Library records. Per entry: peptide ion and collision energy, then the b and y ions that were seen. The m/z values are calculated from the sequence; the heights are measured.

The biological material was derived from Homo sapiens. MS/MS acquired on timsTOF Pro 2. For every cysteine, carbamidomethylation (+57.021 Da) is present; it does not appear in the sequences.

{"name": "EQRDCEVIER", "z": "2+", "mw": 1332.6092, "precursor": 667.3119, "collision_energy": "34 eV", "data": [[304.162, 100, "y2"], [417.246, 86, "y3"], [805.387, 61, "y6"], [920.414, 81, "y7"], [1030.462, 92, "b8"], [1159.505, 43, "b9"]]}

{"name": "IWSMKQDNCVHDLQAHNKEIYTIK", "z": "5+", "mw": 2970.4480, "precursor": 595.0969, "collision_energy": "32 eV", "data": [[300.171, 72, "b2"], [387.203, 58, "b3"], [573.319, 91, "y9 2+"], [637.392, 24, "y5"], [646.338, 48, "b5"], [729.409, 48, "y12 2+"], [766.435, 55, "y6"], [774.397, 37, "b6"], [786.923, 100, "y13 2+"], [855.452, 64, "y14 2+"], [894.529, 46, "y7"], [1008.572, 45, "y8"], [1145.631, 43, "y9"], [1163.566, 55, "y19 2+"]]}

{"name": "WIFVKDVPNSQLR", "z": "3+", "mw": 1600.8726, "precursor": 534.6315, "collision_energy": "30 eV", "data": [[447.239, 41, "b3"], [503.294, 75, "y4"], [528.793, 83, "y9 2+"], [617.337, 45, "y5"], [651.862, 69, "y11 2+"], [708.404, 8, "y12 2+"], [714.388, 54, "b12 2+"], [714.389, 100, "y6"], [813.458, 45, "y7"], [888.498, 39, "b7"], [928.485, 47, "y8"], [1056.580, 98, "y9"], [1155.648, 31, "y10"]]}

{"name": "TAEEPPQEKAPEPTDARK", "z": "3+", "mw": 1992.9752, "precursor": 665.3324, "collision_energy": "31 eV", "data": [[302.135, 75, "b3"], [344.193, 80, "y6 2+"], [374.251, 50, "y3"], [492.759, 41, "y9 2+"], [541.262, 89, "b10 2+"], [687.378, 43, "y6"], [733.884, 68, "y13 2+"], [782.410, 100, "y14 2+"], [913.474, 41, "y8"]]}

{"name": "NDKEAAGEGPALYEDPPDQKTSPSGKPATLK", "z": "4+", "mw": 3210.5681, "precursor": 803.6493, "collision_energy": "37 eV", "data": [[361.245, 31, "y3"], [436.691, 47, "b9 2+"], [449.771, 47, "y9 2+"], [485.217, 100, "b10 2+"], [487.215, 31, "b4"], [520.736, 50, "b11 2+"], [529.334, 64, "y5"], [558.252, 34, "b5"], [577.278, 100, "b12 2+"], [629.289, 49, "b6"], [658.810, 43, "b13 2+"], [671.888, 30, "y13 2+"], [686.310, 28, "b7"], [729.402, 33, "y14 2+"], [777.928, 5, "y15 2+"], [780.844, 39, "b15 2+"], [801.483, 33, "y8"], [815.353, 25, "b8"], [826.454, 89, "y16 2+"], [872.374, 31, "b9"], [883.968, 47, "y17 2+"], [898.536, 19, "y9"], [948.489, 62, "y18 2+"], [969.427, 12, "b10"], [985.568, 23, "y10"], [1030.021, 56, "y19 2+"], [1040.464, 23, "b11"], [1086.563, 57, "y20 2+"], [1122.081, 36, "y21 2+"], [1153.548, 26, "b12"], [1157.527, 10, "b22 2+"], [1342.769, 26, "y13"], [1560.681, 31, "b15"]]}

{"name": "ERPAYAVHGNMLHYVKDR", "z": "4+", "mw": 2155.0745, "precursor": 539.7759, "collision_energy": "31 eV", "data": [[286.151, 21, "b2"], [383.204, 20, "b3"], [409.219, 76, "y6 2+"], [418.241, 26, "y3"], [454.241, 24, "b4"], [465.761, 45, "y7 2+"], [491.249, 24, "b9 2+"], [517.309, 33, "y4"], [548.270, 100, "b10 2+"], [588.303, 47, "y9 2+"], [613.790, 24, "b11 2+"], [616.814, 33, "y10 2+"], [617.304, 27, "b5"], [670.332, 33, "b12 2+"], [680.373, 37, "y5"], [685.343, 41, "y11 2+"], [688.341, 51, "b6"], [734.878, 49, "y12 2+"], [738.862, 18, "b13 2+"], [770.396, 11, "y13 2+"], [787.410, 28, "b7"], [817.432, 28, "y6"], [887.446, 10, "y15 2+"], [924.469, 16, "b8"], [930.516, 21, "y7"], [1061.556, 17, "y8"]]}

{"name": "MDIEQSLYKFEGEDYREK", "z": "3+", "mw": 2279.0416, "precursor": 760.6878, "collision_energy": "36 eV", "data": [[247.075, 19, "b2"], [360.159, 53, "b3"], [448.709, 44, "y7 2+"], [489.201, 74, "b4"], [513.230, 75, "y8 2+"], [586.765, 50, "y9 2+"], [595.320, 55, "y4"], [617.260, 42, "b5"], [650.812, 58, "y10 2+"], [704.292, 23, "b6"], [710.347, 41, "y5"], [732.344, 100, "y11 2+"], [788.886, 54, "y12 2+"], [832.402, 62, "y13 2+"], [839.389, 6, "y6"], [843.372, 54, "b14 2+"], [896.411, 56, "y7"], [896.431, 98, "y14 2+"], [960.952, 52, "y15 2+"], [1017.494, 60, "y16 2+"], [1075.008, 56, "y17 2+"], [1172.522, 43, "y9"], [1384.645, 13, "b11"], [1441.667, 35, "b12"]]}

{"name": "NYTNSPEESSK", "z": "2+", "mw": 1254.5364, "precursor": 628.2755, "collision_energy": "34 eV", "data": [[278.114, 73, "b2"], [493.204, 44, "b4"], [579.262, 44, "y5"], [580.236, 89, "b5"], [676.315, 51, "y6"], [677.289, 66, "b6"], [763.347, 28, "y7"], [877.390, 100, "y8"], [978.437, 43, "y9"]]}

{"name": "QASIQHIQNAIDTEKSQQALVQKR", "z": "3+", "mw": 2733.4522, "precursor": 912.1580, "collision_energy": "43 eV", "data": [[200.103, 55, "b2"], [287.135, 11, "b3"], [303.214, 35, "y2"], [431.272, 49, "y3"], [528.278, 53, "b5"], [529.309, 55, "y9 2+"], [530.341, 24, "y4"], [546.283, 100, "b10 2+"], [593.357, 68, "y10 2+"], [643.425, 69, "y5"], [665.337, 52, "b6"], [708.402, 87, "y12 2+"], [710.863, 42, "b13 2+"], [765.915, 77, "y13 2+"], [775.384, 44, "b14 2+"], [839.431, 89, "b15 2+"], [842.521, 34, "y7"], [857.976, 65, "y15 2+"], [906.479, 85, "b8"], [914.997, 59, "y16 2+"], [946.977, 47, "b17 2+"], [970.579, 31, "y8"], [979.027, 42, "y17 2+"], [1035.569, 57, "y18 2+"], [1057.611, 36, "y9"], [1091.559, 37, "b10"], [1104.098, 56, "y19 2+"], [1168.127, 22, "y20 2+"], [1204.643, 26, "b11"], [1224.670, 66, "y21 2+"], [1268.186, 38, "y22 2+"]]}